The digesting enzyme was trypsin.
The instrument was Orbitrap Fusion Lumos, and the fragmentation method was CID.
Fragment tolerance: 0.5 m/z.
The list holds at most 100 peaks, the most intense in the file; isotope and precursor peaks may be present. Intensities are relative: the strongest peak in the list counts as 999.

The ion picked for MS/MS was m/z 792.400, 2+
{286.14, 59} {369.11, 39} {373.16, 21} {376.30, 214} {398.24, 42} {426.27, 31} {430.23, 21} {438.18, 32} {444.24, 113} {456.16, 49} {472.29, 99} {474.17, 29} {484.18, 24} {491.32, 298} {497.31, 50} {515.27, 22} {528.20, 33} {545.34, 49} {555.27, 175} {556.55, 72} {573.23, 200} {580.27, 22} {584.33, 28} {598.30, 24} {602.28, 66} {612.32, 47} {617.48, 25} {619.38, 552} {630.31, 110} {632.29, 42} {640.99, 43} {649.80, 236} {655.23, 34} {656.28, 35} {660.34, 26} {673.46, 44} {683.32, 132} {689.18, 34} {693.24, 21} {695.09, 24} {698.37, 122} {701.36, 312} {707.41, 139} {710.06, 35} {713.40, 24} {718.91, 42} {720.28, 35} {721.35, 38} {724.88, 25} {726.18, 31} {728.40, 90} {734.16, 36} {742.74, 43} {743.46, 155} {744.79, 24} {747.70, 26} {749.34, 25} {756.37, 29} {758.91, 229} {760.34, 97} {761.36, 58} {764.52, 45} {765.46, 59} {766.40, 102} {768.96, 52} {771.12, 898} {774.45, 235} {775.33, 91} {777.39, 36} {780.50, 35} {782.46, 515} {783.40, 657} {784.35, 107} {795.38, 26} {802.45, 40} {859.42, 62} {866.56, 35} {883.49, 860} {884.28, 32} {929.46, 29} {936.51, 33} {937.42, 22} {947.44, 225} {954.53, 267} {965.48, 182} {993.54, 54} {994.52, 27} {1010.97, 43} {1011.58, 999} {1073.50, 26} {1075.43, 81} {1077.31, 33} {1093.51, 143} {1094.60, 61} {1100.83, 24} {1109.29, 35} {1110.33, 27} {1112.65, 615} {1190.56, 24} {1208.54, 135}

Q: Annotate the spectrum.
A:
376.30,y1+ +K[TMT6plex]
491.32,y2+ +D
619.38,y3+ +Q
782.46,y4+ +Y
883.49,y5+ +T
954.53,y6+ +A
1011.58,y7+ +G
1112.65,y8+ +T
649.80,y9++ +W
707.41,y10++ +D
286.14,b3+ +VAD
472.29,b4+ +W
573.23,b5+ +T
630.31,b6+ +G
701.36,b7+ +A
802.45,b8+ +T
965.48,b9+ +Y
1093.51,b10+ +Q
1208.54,b11+ +D
764.52,y4-H2O+
765.46,y4-NH3+
936.51,y6-H2O+
993.54,y7-H2O+
698.37,y10-H2O++
555.27,b5-H2O+
612.32,b6-H2O+
683.32,b7-H2O+
947.44,b9-H2O+
1075.43,b10-H2O+
1190.56,b11-H2O+
444.24,a4+
545.34,a5+
783.40,parent-H2O++

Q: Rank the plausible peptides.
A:
1. VADWTGATYQDK[TMT6plex] (secure, 99%)

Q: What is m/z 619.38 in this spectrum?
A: It is y3+ at m/z 619.38: the last 3 residues (QDK), charge 1+.

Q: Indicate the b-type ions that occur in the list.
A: b3, b4, b5, b6, b7, b8, b9, b10 and b11.